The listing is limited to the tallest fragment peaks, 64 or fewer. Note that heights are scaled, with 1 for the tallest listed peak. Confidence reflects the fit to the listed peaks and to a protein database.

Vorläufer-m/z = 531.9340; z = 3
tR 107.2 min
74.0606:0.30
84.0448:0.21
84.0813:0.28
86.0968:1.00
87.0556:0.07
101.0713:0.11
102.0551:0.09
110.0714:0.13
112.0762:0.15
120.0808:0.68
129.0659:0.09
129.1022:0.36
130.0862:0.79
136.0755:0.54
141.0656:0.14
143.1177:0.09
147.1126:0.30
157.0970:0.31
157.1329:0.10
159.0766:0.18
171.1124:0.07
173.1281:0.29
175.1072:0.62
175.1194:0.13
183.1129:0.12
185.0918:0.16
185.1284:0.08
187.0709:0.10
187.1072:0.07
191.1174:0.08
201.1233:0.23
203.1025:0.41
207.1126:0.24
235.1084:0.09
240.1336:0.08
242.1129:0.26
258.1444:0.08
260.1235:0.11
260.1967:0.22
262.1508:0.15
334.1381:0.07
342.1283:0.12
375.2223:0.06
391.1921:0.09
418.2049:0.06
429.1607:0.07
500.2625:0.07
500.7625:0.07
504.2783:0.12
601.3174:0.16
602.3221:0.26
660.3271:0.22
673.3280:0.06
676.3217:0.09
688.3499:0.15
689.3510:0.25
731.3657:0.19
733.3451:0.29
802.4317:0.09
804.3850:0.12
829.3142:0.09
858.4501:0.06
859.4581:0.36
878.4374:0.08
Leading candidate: EKFGAASVAGGDLESR
Certainty: confident
PTMs: none | Calculated mass: 1592.7794 Da | Explained intensity: 27% | Bond coverage: 8 of 15 | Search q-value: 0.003 | Protein match: SAP domain-containing protein (TRIADDRAFT_54088, B3RR28) | Residues: 201-216 | Measured neutral mass: 1592.780 Da | Order taken from the database: E1-K2, F3-V8, G11-D12
Annotated peaks:
74.0606:0.30 (?)
84.0448:0.21 (E-H2O immonium)
84.0813:0.28 (K-NH3 immonium)
86.0968:1.00 (L/I immonium)
87.0556:0.07 (?)
101.0713:0.11 (?)
102.0551:0.09 (a1)
110.0714:0.13 (?)
112.0762:0.15 (?)
120.0808:0.68 (F immonium)
129.0659:0.09 (?)
129.1022:0.36 (?)
130.0862:0.79 (?)
136.0755:0.54 (?)
141.0656:0.14 (?)
143.1177:0.09 (?)
147.1126:0.30 (?)
157.0970:0.31 (?)
157.1329:0.10 (?)
159.0766:0.18 (?)
171.1124:0.07 (?)
173.1281:0.29 (?)
175.1072:0.62 (?)
175.1194:0.13 (y1)
183.1129:0.12 (?)
185.0918:0.16 (?)
185.1284:0.08 (?)
187.0709:0.10 (?)
187.1072:0.07 (?)
191.1174:0.08 (?)
201.1233:0.23 (?)
203.1025:0.41 (?)
207.1126:0.24 (?)
235.1084:0.09 (?)
240.1336:0.08 (b2-H2O)
242.1129:0.26 (?)
258.1444:0.08 (b2)
260.1235:0.11 (?)
260.1967:0.22 (?)
262.1508:0.15 (y2)
334.1381:0.07 (?)
342.1283:0.12 (?)
375.2223:0.06 (?)
391.1921:0.09 (y3)
418.2049:0.06 (?)
429.1607:0.07 (?)
500.2625:0.07 (?)
500.7625:0.07 (?)
504.2783:0.12 (y4)
601.3174:0.16 (?)
602.3221:0.26 (?)
660.3271:0.22 (?)
673.3280:0.06 (b7-H2O)
676.3217:0.09 (y6)
688.3499:0.15 (?)
689.3510:0.25 (?)
731.3657:0.19 (?)
733.3451:0.29 (y7)
802.4317:0.09 (?)
804.3850:0.12 (y8)
829.3142:0.09 (?)
858.4501:0.06 (?)
859.4581:0.36 (?)
878.4374:0.08 (?)
Apparently also in the isolation window: ADFAELNER (2+), giving b2 187.0709, b3 334.1381, y3 418.2049, y5 660.3271, y6 731.3657, y7 878.4374

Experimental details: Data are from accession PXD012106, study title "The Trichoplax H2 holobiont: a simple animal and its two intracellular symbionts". Organism: Trichoplax sp. H2. The sample was digested using trypsin. Instrument and fragmentation method: Q Exactive, HCD.